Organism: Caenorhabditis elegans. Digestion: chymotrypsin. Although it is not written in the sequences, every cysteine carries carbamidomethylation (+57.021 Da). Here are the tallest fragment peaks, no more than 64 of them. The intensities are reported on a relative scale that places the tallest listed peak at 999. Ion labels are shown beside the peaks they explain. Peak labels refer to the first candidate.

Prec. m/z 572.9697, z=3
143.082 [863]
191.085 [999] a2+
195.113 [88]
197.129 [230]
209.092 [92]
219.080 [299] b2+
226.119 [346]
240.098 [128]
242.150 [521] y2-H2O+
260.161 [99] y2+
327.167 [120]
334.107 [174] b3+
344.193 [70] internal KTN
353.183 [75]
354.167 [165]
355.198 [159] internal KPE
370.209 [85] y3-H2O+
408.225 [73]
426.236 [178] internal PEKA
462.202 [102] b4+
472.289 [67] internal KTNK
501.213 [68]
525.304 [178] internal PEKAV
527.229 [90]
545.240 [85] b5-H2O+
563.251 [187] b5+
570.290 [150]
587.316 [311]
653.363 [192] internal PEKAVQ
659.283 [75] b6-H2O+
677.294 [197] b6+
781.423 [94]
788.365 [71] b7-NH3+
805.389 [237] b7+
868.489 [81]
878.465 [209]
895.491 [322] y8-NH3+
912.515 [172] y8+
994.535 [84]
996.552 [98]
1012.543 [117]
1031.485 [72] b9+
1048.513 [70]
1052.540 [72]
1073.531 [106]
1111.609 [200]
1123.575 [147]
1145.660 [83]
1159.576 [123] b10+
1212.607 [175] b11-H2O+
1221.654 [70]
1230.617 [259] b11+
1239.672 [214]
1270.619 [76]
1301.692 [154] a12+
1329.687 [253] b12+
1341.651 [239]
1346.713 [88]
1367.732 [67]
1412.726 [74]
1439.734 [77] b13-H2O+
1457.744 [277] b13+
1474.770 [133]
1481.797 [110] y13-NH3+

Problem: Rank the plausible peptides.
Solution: SMDKTNKPEKAVQQL
Reliability: 0.99
Other candidates: nothing close

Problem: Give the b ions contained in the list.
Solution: b2, b3, b4, b5, b6, b7, b9, b10, b11, b12 and b13.